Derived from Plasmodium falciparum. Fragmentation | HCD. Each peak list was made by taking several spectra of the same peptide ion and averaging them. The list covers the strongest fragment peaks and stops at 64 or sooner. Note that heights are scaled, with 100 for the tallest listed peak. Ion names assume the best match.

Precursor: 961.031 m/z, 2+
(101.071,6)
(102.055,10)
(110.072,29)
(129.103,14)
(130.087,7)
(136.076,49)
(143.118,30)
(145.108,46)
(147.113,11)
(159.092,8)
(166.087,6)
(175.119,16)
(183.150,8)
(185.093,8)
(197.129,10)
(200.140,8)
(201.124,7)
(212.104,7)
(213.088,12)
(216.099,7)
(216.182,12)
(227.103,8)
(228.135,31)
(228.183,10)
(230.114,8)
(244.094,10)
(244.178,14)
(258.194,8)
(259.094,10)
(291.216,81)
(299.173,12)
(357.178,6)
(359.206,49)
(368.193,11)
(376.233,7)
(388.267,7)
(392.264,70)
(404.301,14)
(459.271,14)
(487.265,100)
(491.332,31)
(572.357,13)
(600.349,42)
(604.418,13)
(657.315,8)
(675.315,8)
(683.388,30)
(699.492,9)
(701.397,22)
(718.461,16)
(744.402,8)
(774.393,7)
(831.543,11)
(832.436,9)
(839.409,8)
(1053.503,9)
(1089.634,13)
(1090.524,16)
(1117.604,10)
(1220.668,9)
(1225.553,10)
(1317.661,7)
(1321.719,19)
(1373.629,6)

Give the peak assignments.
{"y1 +K(itraq4)": 291.216, "y2 +T": 392.264, "y3 +V": 491.332, "y4 +L": 604.418, "y5 +N": 718.461, "y6 +L": 831.543, "y8 +EE": 1089.634, "y9 +M": 1220.668, "y10 +T": 1321.719, "b1 +(itraq4)-V": 244.178, "b2 +D": 359.206, "b3 +Q": 487.265, "b4 +I": 600.349, "b5 +T": 701.397, "b6 +M": 832.436, "b8 +EE": 1090.524, "b10 +LN": 1317.661, "b5-H2O": 683.388, "a1": 216.182, "a3": 459.271, "a4": 572.357, "internal LN-CO": 200.140, "internal VT": 201.124, "internal DQ-CO": 216.099, "internal LN": 228.135, "internal DQ": 244.094, "internal EE": 259.094, "internal DQI": 357.178, "immonium Q": 101.071, "immonium E": 102.055, "intact tag": 145.108}

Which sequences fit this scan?
#1 (itraq4)-VDQITMEELNLVTK(itraq4) (99%)